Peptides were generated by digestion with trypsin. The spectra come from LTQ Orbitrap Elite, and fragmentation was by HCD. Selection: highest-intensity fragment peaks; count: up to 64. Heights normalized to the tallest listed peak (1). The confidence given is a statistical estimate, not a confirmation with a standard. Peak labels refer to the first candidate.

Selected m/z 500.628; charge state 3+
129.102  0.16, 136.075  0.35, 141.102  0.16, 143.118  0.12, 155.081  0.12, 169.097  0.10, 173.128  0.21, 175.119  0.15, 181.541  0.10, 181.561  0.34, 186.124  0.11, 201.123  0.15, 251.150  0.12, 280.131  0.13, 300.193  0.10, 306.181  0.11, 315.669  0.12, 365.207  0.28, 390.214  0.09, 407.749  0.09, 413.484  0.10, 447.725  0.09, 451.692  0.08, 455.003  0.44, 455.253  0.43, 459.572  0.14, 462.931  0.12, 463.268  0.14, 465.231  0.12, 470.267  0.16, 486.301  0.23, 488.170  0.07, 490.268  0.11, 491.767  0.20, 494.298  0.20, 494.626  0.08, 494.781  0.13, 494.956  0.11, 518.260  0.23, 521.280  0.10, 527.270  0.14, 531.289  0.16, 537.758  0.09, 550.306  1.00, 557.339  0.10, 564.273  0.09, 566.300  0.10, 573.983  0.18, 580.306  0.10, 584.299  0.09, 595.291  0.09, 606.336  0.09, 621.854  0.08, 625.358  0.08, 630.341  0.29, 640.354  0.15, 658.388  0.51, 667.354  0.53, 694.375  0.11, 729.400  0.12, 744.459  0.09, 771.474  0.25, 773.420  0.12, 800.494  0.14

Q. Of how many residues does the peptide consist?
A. 13 residues.

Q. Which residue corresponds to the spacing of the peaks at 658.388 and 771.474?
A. With a residue mass of 113.084, leucine or isoleucine (L/I) matches the gap of 113.086.

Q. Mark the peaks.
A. y6 658.388; b5 630.341; b6^2 365.207; y7 771.474; y4 486.301; y1 175.119; b8-18^2 463.268; b5^2 315.669; b2 251.150; b6 729.400; y12^3 462.931; p-17^3 494.956; y3-18^2 186.124; y5 557.339; y11^2 625.358; p-18^3 494.626

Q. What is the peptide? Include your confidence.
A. LHELHVLTAPTLR [near certain, 99%]